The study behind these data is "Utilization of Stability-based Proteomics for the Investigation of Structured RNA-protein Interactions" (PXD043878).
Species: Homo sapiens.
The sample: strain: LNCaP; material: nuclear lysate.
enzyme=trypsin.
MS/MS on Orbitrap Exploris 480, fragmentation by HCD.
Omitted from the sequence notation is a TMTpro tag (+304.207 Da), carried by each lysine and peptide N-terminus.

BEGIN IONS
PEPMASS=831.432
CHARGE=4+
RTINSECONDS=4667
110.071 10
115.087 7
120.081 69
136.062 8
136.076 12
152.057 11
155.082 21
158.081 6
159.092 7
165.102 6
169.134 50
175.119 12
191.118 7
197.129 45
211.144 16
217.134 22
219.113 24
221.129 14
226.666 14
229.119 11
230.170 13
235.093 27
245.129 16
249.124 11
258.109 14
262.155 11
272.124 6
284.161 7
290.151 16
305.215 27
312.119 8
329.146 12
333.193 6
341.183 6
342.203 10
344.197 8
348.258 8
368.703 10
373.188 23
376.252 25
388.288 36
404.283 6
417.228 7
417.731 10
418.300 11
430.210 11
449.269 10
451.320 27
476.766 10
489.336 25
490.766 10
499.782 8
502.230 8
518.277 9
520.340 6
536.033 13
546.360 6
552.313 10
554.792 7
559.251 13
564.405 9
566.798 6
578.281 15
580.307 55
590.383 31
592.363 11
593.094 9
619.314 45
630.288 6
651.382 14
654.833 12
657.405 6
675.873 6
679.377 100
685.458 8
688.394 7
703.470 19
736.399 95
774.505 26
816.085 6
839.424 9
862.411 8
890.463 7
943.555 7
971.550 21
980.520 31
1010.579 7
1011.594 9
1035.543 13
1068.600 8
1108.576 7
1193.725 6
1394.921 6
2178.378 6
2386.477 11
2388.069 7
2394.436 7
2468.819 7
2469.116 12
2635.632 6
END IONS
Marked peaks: 120.08 [imm. F], 235.09 [y2], 272.12 [internal-EAA], 284.16 [internal-PVS], 290.15 [internal-AAF], 305.22 [tag ion], 329.15 [internal-QEA], 341.18 [internal-PVSG], 344.20 [internal-PVF], 373.19 [internal-PFQ], 430.21 [internal-GPFQ], 449.27 [b2], 502.23 [internal-PFQE], 552.31 [a3], 554.79 [y7-NH3²⁺], 578.28 [y5], 580.31 [b3], 651.38 [a4], 679.38 [b4], 736.40 [b5], 890.46 [y14-NH3²⁺], 980.52 [b7], 1010.58 [y6], 1108.58 [b8]
Ranking: {"GSMVGPFQEAAFALPVSGM(+15.99)DKPVFTD": "90%"}
Modified residues: oxidation on M19 | Elemental formula: C138[13C]14H234N30[15N]4O44S2 | Source protein: Peptidyl-prolyl cis-trans isomerase NIMA-interacting 4 (PIN4, Q9Y237) | Residues: 88-113 | Taxon: Homo sapiens | Termini: one end was not made by the enzyme | Order not fixed by the main ion series: G1-S2, P6-F7, E9-D20, P22-F24, T25-D26